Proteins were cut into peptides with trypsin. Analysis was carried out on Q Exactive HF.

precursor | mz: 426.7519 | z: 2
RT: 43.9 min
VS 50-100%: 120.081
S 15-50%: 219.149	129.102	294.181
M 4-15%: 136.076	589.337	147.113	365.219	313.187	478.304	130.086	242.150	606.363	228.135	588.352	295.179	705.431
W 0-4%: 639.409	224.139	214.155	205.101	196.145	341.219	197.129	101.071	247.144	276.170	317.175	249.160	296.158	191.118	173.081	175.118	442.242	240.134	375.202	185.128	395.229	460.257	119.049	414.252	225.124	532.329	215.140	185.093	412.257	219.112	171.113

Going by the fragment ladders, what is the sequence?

The 2+ precursor at m/z 426.7519 corresponds to a neutral mass of 851.489 Da.

Reading the y ions from the C-terminus, with water plus a proton (19.018) as the start:
y1 147.113: +128.095 = K
y2 294.181: +147.068 = F
y3 365.219: +71.038 = A
y4 478.304: +113.085 = L/I
y5 606.363: +128.059 = Q
y6 705.431: +99.068 = V
From the final y ion to the full peptide (MH+): 147.07 = F

In the b series, reading runs from the N-terminus and begins at a proton (1.007):
b2 247.144: +246.137 = tentatively F + V, order unknown
b3 375.202: +128.058 = Q

With a calculated mass of 851.491 Da, FVQLAFK is the matched peptide. The mass differences alone cannot distinguish L from I.

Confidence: 99%
Assigned peaks: 101.07 -> imm Q, 120.08 -> imm F, 129.10 -> y1-H2O, 130.09 -> y1-NH3, 147.11 -> y1, 185.13 -> int(LA), 191.12 -> int(AF-CO), 214.16 -> int(QL-CO), 219.11 -> int(AF), 219.15 -> a2, 228.14 -> int(VQ), 242.15 -> int(QL), 247.14 -> b2, 276.17 -> y2-H2O, 294.18 -> y2, 313.19 -> int(QLA), 341.22 -> int(VQL), 365.22 -> y3, 375.20 -> b3, 412.26 -> int(VQLA), 460.26 -> int(QLAF), 478.30 -> y4, 589.34 -> y5-NH3, 606.36 -> y5, 705.43 -> y6